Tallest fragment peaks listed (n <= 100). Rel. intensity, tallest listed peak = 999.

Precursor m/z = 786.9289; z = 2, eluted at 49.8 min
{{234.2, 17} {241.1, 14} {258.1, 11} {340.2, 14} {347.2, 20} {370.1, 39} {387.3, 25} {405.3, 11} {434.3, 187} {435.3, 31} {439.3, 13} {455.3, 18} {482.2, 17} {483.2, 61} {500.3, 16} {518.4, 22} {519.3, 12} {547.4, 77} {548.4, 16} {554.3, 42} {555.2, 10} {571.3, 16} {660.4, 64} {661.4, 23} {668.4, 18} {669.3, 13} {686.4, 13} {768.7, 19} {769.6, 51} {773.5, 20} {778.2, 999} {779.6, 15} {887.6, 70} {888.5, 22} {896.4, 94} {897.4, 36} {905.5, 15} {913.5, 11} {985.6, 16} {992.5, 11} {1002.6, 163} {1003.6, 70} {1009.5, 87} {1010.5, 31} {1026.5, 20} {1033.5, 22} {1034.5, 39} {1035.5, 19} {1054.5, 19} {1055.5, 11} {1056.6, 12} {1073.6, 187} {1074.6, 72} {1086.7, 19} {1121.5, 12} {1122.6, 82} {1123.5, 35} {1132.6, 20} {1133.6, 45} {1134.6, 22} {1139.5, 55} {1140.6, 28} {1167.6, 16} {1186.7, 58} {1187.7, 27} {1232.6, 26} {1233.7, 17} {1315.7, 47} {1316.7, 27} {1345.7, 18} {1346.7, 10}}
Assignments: 434.3 [y(4)]; 547.4 [y(5) +I]; 660.4 [y(6) +L]; 773.5 [y(7) +L]; 887.6 [y(8) +N]; 1002.6 [y(9) +D]; 1073.6 [y(10) +A]; 1186.7 [y(11) +L]; 1315.7 [y(12) +E]; 1026.5 [b(9)]; 1139.5 [b(10) +I]; 370.1 [b(3)-NH3]; 483.2 [b(4)-NH3]; 554.3 [b(5)-NH3]; 896.4 [b(8)-NH3]; 1009.5 [b(9)-NH3]; 1122.6 [b(10)-NH3]; 778.2 [prec-H2O 2+]; 435.3 [y(4) 13C]; 548.4 [y(5) 13C]; 555.2 [b(5)-NH3 13C]; 661.4 [y(6) 13C]; 888.5 [y(8) 13C]; 897.4 [b(8)-NH3 13C]; 1003.6 [y(9) 13C]; 1010.5 [b(9)-NH3 13C]; 1074.6 [y(10) 13C]; 1123.5 [b(10)-NH3 13C]; 1140.6 [b(10) 13C]; 1187.7 [y(11) 13C]; 1316.7 [y(12) 13C]
First choice: QEELADNLLISLSK
Estimated confidence: 99%
PTMs: none
Formula: C68H117N17O25
Calculated mass: 1571.8407 Da
Precursor mass error: +1.6 ppm
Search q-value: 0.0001
Residues whose order the peaks leave open: Q1-E2, S11-K14

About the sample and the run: Sample conditions: run type: standard; material: synthetic tryptic peptide pool. Recorded with CID fragmentation (instrument: Orbitrap Fusion ETD). Fragment masses are of low resolution, good to about 0.5 m/z. The sample consists of synthetic peptides.